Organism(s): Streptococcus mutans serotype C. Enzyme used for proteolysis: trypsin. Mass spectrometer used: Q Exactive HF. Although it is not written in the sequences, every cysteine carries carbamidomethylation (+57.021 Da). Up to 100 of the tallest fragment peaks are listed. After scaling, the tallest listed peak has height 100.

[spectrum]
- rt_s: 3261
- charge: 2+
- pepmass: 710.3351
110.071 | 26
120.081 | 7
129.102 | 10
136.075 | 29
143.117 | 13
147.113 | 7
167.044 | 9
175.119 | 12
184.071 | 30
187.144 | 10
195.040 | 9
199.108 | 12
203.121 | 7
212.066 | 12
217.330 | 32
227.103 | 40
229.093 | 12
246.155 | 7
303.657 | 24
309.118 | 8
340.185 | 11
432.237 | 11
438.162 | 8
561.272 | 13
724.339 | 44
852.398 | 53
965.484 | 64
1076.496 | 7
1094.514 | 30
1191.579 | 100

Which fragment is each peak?
Y immonium 136.08 | y1 175.12 | internal PE-CO 199.11 | b2-NH3 212.07 | internal PE 227.10 | b2 229.09 | y2 246.16 | b3-NH3 309.12 | internal PEI 340.19 | y3 432.24 | b4-NH3 438.16 | y4 561.27 | y5 724.34 | y6 852.40 | y7 965.48 | y8 1094.51 | y9 1191.58

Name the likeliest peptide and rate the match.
{"NNPEIQYEWAR": "near certain"}

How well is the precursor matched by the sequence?
Against the calculated m/z of 710.3362, the error is -1.6 ppm.